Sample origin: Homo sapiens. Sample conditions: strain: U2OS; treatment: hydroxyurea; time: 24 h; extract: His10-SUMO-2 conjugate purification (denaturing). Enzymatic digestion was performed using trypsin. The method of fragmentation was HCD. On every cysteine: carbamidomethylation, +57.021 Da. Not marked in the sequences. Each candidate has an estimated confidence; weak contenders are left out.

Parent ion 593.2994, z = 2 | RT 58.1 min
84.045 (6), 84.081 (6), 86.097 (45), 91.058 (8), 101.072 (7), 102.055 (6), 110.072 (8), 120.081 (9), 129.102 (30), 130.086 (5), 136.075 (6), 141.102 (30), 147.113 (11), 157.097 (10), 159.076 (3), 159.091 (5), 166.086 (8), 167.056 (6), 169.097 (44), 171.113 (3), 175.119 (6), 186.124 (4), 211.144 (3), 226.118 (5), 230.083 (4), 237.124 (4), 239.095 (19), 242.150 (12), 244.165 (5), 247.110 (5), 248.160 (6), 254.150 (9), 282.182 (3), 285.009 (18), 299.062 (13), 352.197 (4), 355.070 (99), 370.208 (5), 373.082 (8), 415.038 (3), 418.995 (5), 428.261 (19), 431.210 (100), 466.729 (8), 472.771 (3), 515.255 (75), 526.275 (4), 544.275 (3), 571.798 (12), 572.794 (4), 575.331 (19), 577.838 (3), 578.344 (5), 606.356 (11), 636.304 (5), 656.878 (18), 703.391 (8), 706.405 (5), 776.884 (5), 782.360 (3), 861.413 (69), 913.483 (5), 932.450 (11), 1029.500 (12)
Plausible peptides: {"(carb)-IPAPQCDITK": "very high"}
Formula: C50H84N14O17S | Theoretical neutral mass: 1184.5860 Da | Mass error: -1.4 ppm | Protein: Transcription cofactor vestigial-like protein 3 (VGLL3, A8MV65) | Position in protein: 272-281 | Taxon: Homo sapiens | Precursor neutral mass: 1184.584 Da
Peak labels:
- 84.045: imm. Q-NH3
- 84.081: imm. K-NH3
- 86.097: imm. L/I
- 101.072: imm. Q
- 129.102: a1
- 130.086: y1-NH3
- 141.102: int(PA-CO)
- 147.113: y1
- 157.097: b1
- 169.097: int(PA)
- 226.118: int(PQ)
- 248.160: y2
- 254.150: b2
- 431.210: y7²⁺
- 466.729: y8²⁺
- 515.255: y9²⁺
- 636.304: y5
- 861.413: y7
- 932.450: y8
- 1029.500: y9